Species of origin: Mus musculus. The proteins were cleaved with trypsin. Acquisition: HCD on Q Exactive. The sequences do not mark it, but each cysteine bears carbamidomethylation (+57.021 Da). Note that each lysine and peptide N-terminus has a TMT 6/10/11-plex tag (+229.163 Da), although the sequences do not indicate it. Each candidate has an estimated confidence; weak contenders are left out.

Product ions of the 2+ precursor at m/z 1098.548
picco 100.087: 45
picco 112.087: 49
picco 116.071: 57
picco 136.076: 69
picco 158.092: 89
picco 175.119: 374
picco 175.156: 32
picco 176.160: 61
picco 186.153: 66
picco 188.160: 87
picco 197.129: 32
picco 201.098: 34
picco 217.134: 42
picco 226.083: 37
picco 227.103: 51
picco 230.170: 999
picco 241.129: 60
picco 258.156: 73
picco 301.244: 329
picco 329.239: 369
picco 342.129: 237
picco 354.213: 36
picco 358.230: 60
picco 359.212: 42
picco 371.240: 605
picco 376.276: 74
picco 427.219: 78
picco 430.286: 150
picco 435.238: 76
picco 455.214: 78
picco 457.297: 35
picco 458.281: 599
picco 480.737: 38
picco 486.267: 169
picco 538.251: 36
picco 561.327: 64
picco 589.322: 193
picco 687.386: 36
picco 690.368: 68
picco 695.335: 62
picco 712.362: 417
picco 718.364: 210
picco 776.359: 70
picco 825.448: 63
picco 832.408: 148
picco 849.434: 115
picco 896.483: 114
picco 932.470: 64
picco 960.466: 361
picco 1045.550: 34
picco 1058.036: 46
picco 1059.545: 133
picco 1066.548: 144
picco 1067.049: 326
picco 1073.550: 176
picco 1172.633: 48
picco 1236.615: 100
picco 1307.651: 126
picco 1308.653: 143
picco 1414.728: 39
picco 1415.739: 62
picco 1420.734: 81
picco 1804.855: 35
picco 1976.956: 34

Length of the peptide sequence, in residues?
Length: 16 residues.

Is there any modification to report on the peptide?
Yes, modified as follows: oxidation on M15.

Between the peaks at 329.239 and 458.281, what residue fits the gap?
A gap of 129.042 fits glutamate (E), residue mass 129.043.

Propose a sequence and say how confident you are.
#1 VEMENQIYAIPEDIM(+15.99)R: 99%

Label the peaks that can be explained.
immonium R-NH3 112.09; immonium Y 136.08; y1-NH3 158.09; y1 175.12; int. PE 227.10; whole tag 230.17; y2-CH4SO 258.16; a1 301.24; b1 329.24; int. PED 342.13; y3-CH4SO 371.24; a2 430.29; y3 435.24; int. IPED 455.21; b2 458.28; y4-CH4SO 486.27; a3 561.33; b3 589.32; a4 690.37; y6-CH4SO 712.36; b4 718.36; y6 776.36; y7-CH4SO 825.45; b5 832.41; y8-CH4SO 896.48; a6 932.47; b6 960.47; a7 1045.55; y9-CH4SO 1059.55; precursor-CH4SO++ 1066.55; precursor-CH4SO++ 13C 1067.05; b7 1073.55; y10-CH4SO 1172.63; b8 1236.62; b9 1307.65; b9 13C 1308.65; y12-CH4SO 1414.73; y12-CH4SO 13C 1415.74; b10 1420.73

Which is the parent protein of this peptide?
Hexokinase-2 (Hk2, O08528), residues 105 to 120.

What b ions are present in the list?
b1, b2, b3, b4, b5, b6, b7, b8, b9 and b10.

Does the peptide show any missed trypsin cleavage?
None were missed.